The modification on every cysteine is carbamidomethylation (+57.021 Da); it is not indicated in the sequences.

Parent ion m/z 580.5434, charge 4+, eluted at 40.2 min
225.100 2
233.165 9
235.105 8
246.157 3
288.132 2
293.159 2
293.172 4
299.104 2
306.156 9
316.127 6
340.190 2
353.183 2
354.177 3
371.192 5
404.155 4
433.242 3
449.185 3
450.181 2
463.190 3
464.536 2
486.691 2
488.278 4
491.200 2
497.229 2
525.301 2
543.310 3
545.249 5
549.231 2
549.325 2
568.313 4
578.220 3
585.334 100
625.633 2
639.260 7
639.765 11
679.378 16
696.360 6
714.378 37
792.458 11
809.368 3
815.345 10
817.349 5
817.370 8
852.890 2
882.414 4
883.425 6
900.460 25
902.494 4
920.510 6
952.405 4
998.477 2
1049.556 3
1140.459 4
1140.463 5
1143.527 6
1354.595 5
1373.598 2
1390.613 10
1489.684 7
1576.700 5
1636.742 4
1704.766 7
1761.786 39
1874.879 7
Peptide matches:
#1 ALLFLGAGSVIHGMHHEQDMR (prob. 99%)
Mods: none; Formula: C101H159N31O28S2; Theoretical neutral mass: 2318.1412 Da; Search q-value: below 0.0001; Protein: NADH-quinone oxidoreductase chain L (nuoL, A0A0H3C8S0); Taxon: Caulobacter vibrioides; Measured neutral mass: 2318.144 Da
Assigned peaks: 306.156 (y2 +MR), 815.345 (y6), 952.405 (y7 +H), 1140.463 (y9 +GM), 639.260 (y10^2 +H), 1390.613 (y11 +I), 1489.684 (y12 +V), 497.229 (y12^3), 1576.700 (y13 +S), 817.370 (y14^2 +G), 545.249 (y14^3), 1704.766 (y15 +A), 852.890 (y15^2), 1761.786 (y16 +G), 1874.879 (y17 +L), 625.633 (y17^3), 404.155 (y3-NH3), 1373.598 (y11-NH3), 998.477 (b19-H2O^2), 463.190 (internal HGMH)

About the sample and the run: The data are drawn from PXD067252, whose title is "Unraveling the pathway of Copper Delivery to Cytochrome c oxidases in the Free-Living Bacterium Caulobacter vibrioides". Species: Caulobacter vibrioides NA1000. Experimental condition: strain: NA1000; material: whole cells. The sample was digested using trypsin. What were the spectra measured on? timsTOF Pro.